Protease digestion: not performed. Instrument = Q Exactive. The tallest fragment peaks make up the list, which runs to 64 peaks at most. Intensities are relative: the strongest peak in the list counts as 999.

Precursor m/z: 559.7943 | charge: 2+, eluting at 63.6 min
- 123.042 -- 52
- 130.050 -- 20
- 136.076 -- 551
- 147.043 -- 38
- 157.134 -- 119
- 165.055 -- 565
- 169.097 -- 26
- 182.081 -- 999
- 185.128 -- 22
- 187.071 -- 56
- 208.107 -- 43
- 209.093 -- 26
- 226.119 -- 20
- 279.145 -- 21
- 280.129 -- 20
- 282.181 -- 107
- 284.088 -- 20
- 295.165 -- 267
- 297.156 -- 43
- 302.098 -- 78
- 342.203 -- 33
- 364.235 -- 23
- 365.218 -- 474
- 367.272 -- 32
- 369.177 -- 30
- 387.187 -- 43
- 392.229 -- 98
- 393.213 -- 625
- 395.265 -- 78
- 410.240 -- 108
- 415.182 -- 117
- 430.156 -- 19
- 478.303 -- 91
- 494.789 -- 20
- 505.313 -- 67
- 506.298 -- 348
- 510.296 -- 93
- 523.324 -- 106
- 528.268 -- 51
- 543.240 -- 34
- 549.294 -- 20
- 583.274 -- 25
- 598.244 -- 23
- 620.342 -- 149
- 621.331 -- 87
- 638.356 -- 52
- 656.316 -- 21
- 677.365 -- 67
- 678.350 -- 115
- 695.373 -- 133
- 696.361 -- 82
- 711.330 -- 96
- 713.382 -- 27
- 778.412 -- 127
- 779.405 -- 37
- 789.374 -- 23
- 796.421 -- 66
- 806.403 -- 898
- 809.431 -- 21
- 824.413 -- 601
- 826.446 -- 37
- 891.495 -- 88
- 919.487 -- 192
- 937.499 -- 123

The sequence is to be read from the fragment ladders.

Precursor m/z 559.7943 at 2+ works out to 1117.574 Da neutral mass.

b ladder, starting at 1.007 for a proton, read from the N-terminus:
b2 226.119: +225.112 = maybe P + Q; order not shown
b3 297.156: +71.037 = A
b4 410.240: +113.084 = L/I
b5 523.324: +113.084 = L/I
b6 638.356: +115.032 = D
b7 695.373: +57.017 = G
b8 824.413: +129.040 = E
b9 937.499: +113.086 = L/I
Gap from the last b ion to MH+ - H2O: 163.07 = Y

The steps fix [gap 225.112]ALLDGELY, where a mass stands for residues that they leave open. Leu and Ile weigh the same, so both are written L.

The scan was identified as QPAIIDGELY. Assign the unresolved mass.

225.112 = QP (calculated 225.111)
The whole peptide comes to 1117.566 Da, against 1117.574 measured.

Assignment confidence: 0.99
Matched peaks: 136.076: Y immonium, 157.134: internal AI-CO, 169.097: internal PA, 182.081: y1, 185.128: internal AI, 187.071: internal GE, 208.107: b2-H2O, 209.093: b2-NH3, 226.119: b2, 279.145: b3-H2O, 280.129: b3-NH3, 282.181: internal PAI, 284.088: internal DGE-H2O, 295.165: y2, 297.156: b3, 302.098: internal DGE, 342.203: internal IID, 392.229: b4-H2O, 393.213: b4-NH3, 395.265: internal PAII, 410.240: b4, 415.182: internal IDGE, 505.313: b5-H2O, 506.298: b5-NH3, 510.296: internal PAIID, 523.324: b5, 620.342: b6-H2O, 621.331: b6-NH3, 638.356: b6, 677.365: b7-H2O, 678.350: b7-NH3, 695.373: b7, 796.421: a8, 806.403: b8-H2O, 824.413: b8, 919.487: b9-H2O, 937.499: b9